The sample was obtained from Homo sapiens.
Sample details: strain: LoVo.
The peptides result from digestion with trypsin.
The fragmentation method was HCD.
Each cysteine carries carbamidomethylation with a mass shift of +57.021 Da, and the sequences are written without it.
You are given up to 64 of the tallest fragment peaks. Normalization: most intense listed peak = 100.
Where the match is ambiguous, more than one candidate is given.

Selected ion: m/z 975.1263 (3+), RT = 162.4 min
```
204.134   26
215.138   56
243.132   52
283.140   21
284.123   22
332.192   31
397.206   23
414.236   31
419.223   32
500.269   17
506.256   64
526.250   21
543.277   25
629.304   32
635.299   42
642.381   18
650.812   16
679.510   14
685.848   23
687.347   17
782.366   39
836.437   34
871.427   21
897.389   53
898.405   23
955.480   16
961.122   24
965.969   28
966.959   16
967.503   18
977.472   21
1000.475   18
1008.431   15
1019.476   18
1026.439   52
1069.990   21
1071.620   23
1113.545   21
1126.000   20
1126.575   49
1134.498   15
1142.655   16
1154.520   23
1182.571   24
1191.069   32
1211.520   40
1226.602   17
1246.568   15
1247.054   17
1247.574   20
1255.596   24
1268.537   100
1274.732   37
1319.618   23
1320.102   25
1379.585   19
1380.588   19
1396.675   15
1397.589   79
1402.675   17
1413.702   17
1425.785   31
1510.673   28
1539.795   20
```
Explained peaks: 204.134 y2 +GK | 332.192 y4 +GA | 419.223 y5 +S | 506.256 y6 +S | 635.299 y7 +E | 782.366 y8 +F | 897.389 y9 +D | 1026.439 y10 +E | 1211.520 y12 +GQ | 1268.537 y13 +G | 1397.589 y14 +E | 1510.673 y15 +L | 1069.990 y20^2 | 1134.498 y21^2 +E | 1319.618 y24^2 +KEI | 414.236 b3 +[Carbamyl]-LEK | 543.277 b4 +E | 650.812 b10^2 | 1413.702 b11 +L | 1008.431 y10-H2O | 1379.585 y14-H2O | 1126.000 y21-NH3^2 | 1246.568 y23-H2O^2 | 1247.054 y23-NH3^2 | 397.206 b3-NH3 | 526.250 b4-NH3 | 1396.675 b11-NH3 | 215.138 EI-CO internal | 243.132 EI internal | 500.269 EKEI internal | 1380.588 y14-H2O iso1
Sequence: [Carbamyl]-LEKEIETYHNLLEGGQEDFESSGAGK [70%] / LEK[Carbamyl]EIETYHNLLEGGQEDFESSGAGK [25%]
Localization is not certain.
Protein: Keratin, type I cytoskeletal 9 (KRT9, P35527) | Protein positions: 447-472 | Taxon: Homo sapiens | Measured neutral mass: 2922.357 Da